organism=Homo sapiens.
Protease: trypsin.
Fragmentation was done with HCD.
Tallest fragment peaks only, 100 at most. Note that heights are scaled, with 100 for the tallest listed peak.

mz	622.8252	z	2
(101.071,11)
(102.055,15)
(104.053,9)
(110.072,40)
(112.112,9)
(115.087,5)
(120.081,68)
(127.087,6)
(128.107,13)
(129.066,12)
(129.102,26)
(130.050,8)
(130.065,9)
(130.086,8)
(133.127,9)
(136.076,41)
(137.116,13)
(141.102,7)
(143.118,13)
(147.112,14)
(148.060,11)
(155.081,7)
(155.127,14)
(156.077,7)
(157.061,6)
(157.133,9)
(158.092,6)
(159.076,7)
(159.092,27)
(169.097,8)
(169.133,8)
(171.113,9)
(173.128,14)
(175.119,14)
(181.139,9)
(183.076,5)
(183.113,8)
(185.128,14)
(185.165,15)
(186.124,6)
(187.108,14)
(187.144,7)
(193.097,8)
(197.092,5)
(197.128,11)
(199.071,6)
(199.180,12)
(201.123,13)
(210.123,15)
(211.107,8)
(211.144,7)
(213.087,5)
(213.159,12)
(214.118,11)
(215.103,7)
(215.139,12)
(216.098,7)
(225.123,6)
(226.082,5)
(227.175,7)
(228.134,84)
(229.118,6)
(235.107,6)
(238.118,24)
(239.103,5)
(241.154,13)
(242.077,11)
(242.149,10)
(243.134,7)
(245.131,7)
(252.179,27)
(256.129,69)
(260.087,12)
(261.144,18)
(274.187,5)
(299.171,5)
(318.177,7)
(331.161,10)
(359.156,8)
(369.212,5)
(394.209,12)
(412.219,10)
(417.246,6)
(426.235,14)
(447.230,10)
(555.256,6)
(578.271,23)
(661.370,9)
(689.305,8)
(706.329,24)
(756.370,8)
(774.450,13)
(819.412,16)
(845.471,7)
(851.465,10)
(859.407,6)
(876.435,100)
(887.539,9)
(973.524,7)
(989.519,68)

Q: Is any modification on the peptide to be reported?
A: Affirmative: acetylation on the N-terminus.

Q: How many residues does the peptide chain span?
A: Length: 11 residues.

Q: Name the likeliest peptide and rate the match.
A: (+42.01)-NVIGLQMGTNR 0.99

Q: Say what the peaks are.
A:
mz,ion
876.435,y8
228.134,a2
256.129,b2
989.519,y9
238.118,b2-H2O
706.329,y6
578.271,y5
819.412,y7
175.119,y1
426.235,b4
129.066,a1
101.071,Q immonium
447.230,y4
104.053,M immonium
689.305,y6-NH3
157.061,b1
859.407,y8-NH3
158.092,y1-NH3
239.103,b2-NH3
369.212,b3
299.171,GLQ internal

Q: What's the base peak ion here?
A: m/z 876.435, ion y8, the last 8 residues (GLQMGTNR), charge 1+.